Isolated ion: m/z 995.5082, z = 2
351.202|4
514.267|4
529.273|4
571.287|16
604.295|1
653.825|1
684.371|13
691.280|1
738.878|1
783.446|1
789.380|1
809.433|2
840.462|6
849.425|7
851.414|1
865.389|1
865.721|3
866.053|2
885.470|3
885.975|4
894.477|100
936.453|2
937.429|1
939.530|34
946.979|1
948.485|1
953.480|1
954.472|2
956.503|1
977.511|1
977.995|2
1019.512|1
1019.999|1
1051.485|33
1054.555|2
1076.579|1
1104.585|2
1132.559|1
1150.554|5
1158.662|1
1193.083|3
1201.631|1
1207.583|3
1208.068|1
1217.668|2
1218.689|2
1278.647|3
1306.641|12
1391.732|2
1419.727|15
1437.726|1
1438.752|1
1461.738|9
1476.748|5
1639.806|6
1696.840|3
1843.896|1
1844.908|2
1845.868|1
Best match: SDGIRPYFDVGVIGYGFK [99%]
Precursor error: +1.1 ppm; Bonds covered: 14 of 17; Order taken from the database: S1-D2, G3-I4, P6-Y7
Fragment assignments: y3 (351.202), y4 (514.267), b5 (529.273), y5 (571.287), b11++ (604.295), b12++ (653.825), y6 (684.371), b14++ (738.878), y7 (783.446), y14++ (809.433), y8 (840.462), y16-H2O++ (885.470), y16-H2O++ isotope (885.975), y16++ (894.477), b8 (936.453), y9 (939.530), b9 (1051.485), y10 (1054.555), b10 (1150.554), y11 (1201.631), b11 (1207.583), a12 (1278.647), b12 (1306.641), a13 (1391.732), b13 (1419.727), y13 (1461.738), b14 (1476.748), b15 (1639.806), b16 (1696.840), b17 (1843.896), b17 isotope (1844.908)

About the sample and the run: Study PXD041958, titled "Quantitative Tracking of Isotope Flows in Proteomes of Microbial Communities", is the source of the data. Sample conditions: organism: acid mine drainage microbial community; material: biofilm; time: time point 0; setting: laboratory bioreactor, 40 °C, aerobic. Proteins were cut into peptides with trypsin. Setup: LTQ Orbitrap Velos, CID.